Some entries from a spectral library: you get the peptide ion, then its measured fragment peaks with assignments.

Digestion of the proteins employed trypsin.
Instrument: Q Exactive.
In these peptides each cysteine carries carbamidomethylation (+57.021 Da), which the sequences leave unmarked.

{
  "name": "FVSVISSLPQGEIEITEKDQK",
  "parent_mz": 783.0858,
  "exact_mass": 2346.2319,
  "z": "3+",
  "peak_list": {"187.1084": [4, "internal-VS"], "201.1237": [2, "internal-IS"], "219.1494": [21, "a2"], "226.1190": [6, "internal-PQ"], "247.1445": [10, "b2"], "257.1609": [2, "y2-H2O"], "258.1454": [4, "y2-NH3"], "268.1657": 1, "270.1451": 6, "275.1719": [3, "y2"], "282.1819": [1, "internal-SVI-H2O"], "283.1403": [1, "internal-PQG"], "300.1925": [3, "internal-SVI"], "316.1661": [15, "b3-H2O"], "334.1768": [7, "b3"], "350.1550": 1, "369.2136": 2, "387.2446": 1, "390.1976": [2, "y3"], "395.2410": 1, "405.2523": 1, "412.1833": [5, "internal-PQGE"], "415.2347": [5, "b4-H2O"], "420.2242": 1, "438.2365": 3, "456.2453": 2, "503.2605": 2, "518.2954": [3, "y4"], "525.2682": [3, "internal-PQGEI"], "647.3369": [2, "y5"], "654.3102": [3, "internal-PQGEIE"], "697.2950": 1, "730.3731": [2, "y6-H2O"], "748.3848": [13, "y6"], "760.3890": 1, "767.3954": 4, "861.4733": [5, "y7"], "958.0095": [2, "y17++"], "972.4999": [2, "y8-H2O"], "988.4980": 2, "990.5121": [12, "y8"], "997.4803": 2, "1015.4988": 2, "1102.5881": 2, "1103.5936": [9, "y9"], "1125.5779": 1, "1222.5945": 2, "1232.6396": [2, "y10"], "1240.6091": 9, "1289.6616": [19, "y11"], "1368.6675": 3, "1399.7036": [2, "y12-H2O"], "1400.6840": [3, "y12-NH3"], "1417.7181": [4, "y12"], "1427.6985": 2, "1479.7356": 8, "1496.7583": [6, "y13-H2O"], "1498.7468": 3, "1514.7729": [100, "y13"], "1527.7512": 1, "1627.8508": [4, "y14"], "1714.8864": [2, "y15"], "1801.9031": 7, "2101.1055": [2, "y19"]}
}
Confidence: near certain

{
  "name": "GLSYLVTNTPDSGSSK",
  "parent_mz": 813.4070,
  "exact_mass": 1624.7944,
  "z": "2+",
  "peak_list": {"112.0071": 7, "120.0810": 35, "129.0664": 4, "129.1022": [7, "y1-H2O"], "136.0756": [31, "immonium Y"], "143.1179": [14, "a2"], "147.1130": [6, "y1"], "170.7557": 3, "171.1128": [16, "b2"], "175.0874": 5, "185.1640": 3, "187.0712": 4, "201.1234": [4, "internal-LS"], "205.0970": 3, "223.1076": [20, "internal-SY-CO"], "231.0601": 7, "234.1452": [4, "y2"], "235.1080": 66, "240.1352": [21, "b3-H2O"], "244.0932": 7, "251.1025": [18, "internal-SY"], "258.1450": [21, "b3"], "263.1035": 22, "289.1534": 7, "312.1885": 4, "316.1635": 4, "332.1903": 6, "359.1204": 3, "364.1861": [4, "internal-LSY"], "375.2014": 6, "378.1304": 9, "378.2022": [4, "y4"], "403.1968": [18, "b4-H2O"], "419.5552": 3, "421.2074": [7, "b4"], "427.1953": 7, "432.2483": 4, "460.2494": 4, "465.2314": [20, "y5"], "471.2499": 4, "484.1431": 4, "501.2389": 6, "574.2948": 15, "576.5681": 4, "659.2987": [5, "y7-H2O"], "661.3194": 7, "677.3106": [75, "y7"], "719.2357": 6, "741.3607": 10, "758.3824": 100, "778.3564": [12, "y8"], "824.3809": 9, "859.4207": 21, "875.3802": [7, "y9-NH3"], "892.3934": [11, "y9"], "893.4089": 6, "975.4271": [9, "y10-H2O"], "993.4533": [47, "y10"], "1003.1659": 5, "1063.5071": 22, "1092.5105": [36, "y11"]}
}
Confidence: near certain

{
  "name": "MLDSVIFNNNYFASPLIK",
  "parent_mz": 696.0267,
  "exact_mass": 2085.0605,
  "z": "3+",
  "peak_list": {"147.1109": [11, "y1"], "172.1158": 21, "183.1498": [10, "internal-PL-CO"], "185.0923": [4, "internal-SP"], "201.1242": 5, "211.1446": [21, "internal-PL"], "212.0675": 7, "217.1373": [55, "a2"], "229.0940": [8, "internal-NN"], "233.1659": [6, "internal-IF-CO"], "245.1324": [15, "b2"], "256.1301": [7, "internal-ASP"], "260.1973": [21, "y2"], "261.1604": [5, "internal-IF"], "262.1195": [7, "internal-FN"], "283.1441": 4, "284.1245": [22, "internal-DSV-H2O"], "298.1407": 10, "298.1767": [15, "internal-SPL"], "302.1351": [15, "internal-DSV"], "324.2293": [9, "internal-PLI"], "360.1589": [17, "b3"], "369.2134": [16, "internal-ASPL"], "383.1933": 6, "383.2672": 4, "386.6282": 4, "397.2104": 6, "415.1667": 6, "415.2201": [9, "internal-LDSV"], "429.1821": [13, "b4-H2O"], "447.1927": [8, "b4"], "447.2572": 5, "470.3347": [69, "y4"], "473.1792": 4, "482.3000": 5, "496.2776": 10, "500.2534": 5, "516.2833": 10, "518.2597": 9, "528.2502": [19, "b5-H2O"], "546.2612": [18, "b5"], "555.3249": 4, "557.3674": [40, "y5"], "574.1968": 4, "609.3623": 8, "619.3232": 6, "628.4033": [63, "y6"], "641.3361": [6, "b6-H2O"], "647.3378": 13, "659.3440": [9, "b6"], "722.4457": 4, "723.4515": 8, "760.4172": 3, "775.4723": [100, "y7"], "820.3975": 4, "831.4567": 4, "884.3937": 7, "888.4822": 12, "938.5370": [33, "y8"], "1015.4228": 5, "1086.4714": 19, "1149.5957": [3, "y10-NH3"], "1263.6456": [5, "y11-NH3"], "1546.5088": 20}
}
Confidence: near certain

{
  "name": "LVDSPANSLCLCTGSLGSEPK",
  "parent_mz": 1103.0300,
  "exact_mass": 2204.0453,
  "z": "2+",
  "peak_list": {"169.0971": [7, "internal-PA"], "185.1654": [18, "a2"], "203.0665": [3, "internal-DS"], "213.1598": [8, "b2"], "226.1551": [7, "y2-H2O"], "238.1189": [2, "internal-SPA-H2O"], "244.1659": [37, "y2"], "256.1299": [3, "internal-SPA"], "282.1091": 2, "283.1400": [14, "internal-PAN"], "302.9222": 2, "315.1657": [2, "internal-NSL"], "328.1868": [8, "b3"], "352.1613": 4, "353.1456": 3, "355.1977": [12, "y3-H2O"], "370.1725": [9, "internal-SPAN"], "371.1564": [6, "internal-DSPA"], "388.5584": 11, "397.2104": [3, "b4-H2O"], "438.2349": 3, "455.2613": 2, "460.2404": [7, "y4"], "465.2455": 3, "499.2498": [3, "y5-H2O"], "517.2625": [31, "y5"], "535.2543": 2, "552.2767": 2, "565.2985": [2, "b6-H2O"], "583.3073": [2, "b6"], "626.2623": 2, "630.3473": [15, "y6"], "634.3214": 2, "643.2899": [4, "internal-PANSLC"], "703.3396": 2, "717.3792": [6, "y7"], "741.4838": 2, "774.3174": 4, "774.4011": [28, "y8"], "798.9205": 2, "875.4463": [28, "y9"], "887.4116": [9, "y17-NH3++"], "1018.4589": [2, "y10-NH3"], "1035.4816": [57, "y10"], "1039.4783": 9, "1148.5635": [42, "y11"], "1251.2571": 2, "1290.5851": [7, "y12-H2O"], "1291.5723": [4, "y12-NH3"], "1308.5981": [100, "y12"], "1403.6504": 3, "1421.6793": [31, "y13"], "1490.7051": [4, "y14-H2O"], "1491.6870": [3, "y14-NH3"], "1508.7153": [46, "y14"], "1510.7096": 8, "1554.2123": 22, "1605.7307": [4, "y15-NH3"], "1622.7417": [18, "y15"], "1623.7654": 14, "1624.7395": 12, "1693.7865": [11, "y16"], "1695.7715": 3, "1790.8315": [38, "y17"]}
}
Confidence: near certain

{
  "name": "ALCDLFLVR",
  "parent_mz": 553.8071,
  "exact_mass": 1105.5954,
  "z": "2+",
  "peak_list": {"111.9959": 7, "113.8652": 3, "120.0814": [35, "immonium F"], "129.1022": 6, "130.0869": 4, "133.0432": [52, "immonium C(cam)"], "136.0757": 7, "147.1127": 8, "151.1241": 4, "157.1338": [90, "a2"], "158.0925": [5, "y1-NH3"], "175.1188": [35, "y1"], "185.0560": 8, "185.1290": [18, "b2"], "199.1804": 6, "213.1602": [4, "internal-LV"], "229.1176": [6, "internal-DL"], "230.0603": 10, "257.1611": [8, "y2-NH3"], "261.1595": [6, "internal-LF"], "274.1884": [22, "y2"], "276.0640": [38, "internal-CD"], "295.8563": 5, "376.1852": [5, "internal-DLF"], "387.2716": [28, "y3"], "389.1479": [30, "internal-LCD"], "390.6928": 4, "534.3380": [43, "y4"], "536.2102": 6, "584.4969": 5, "647.4247": [75, "y5"], "693.1212": 5, "762.4493": [70, "y6"], "922.4863": [100, "y7"]}
}
Confidence: near certain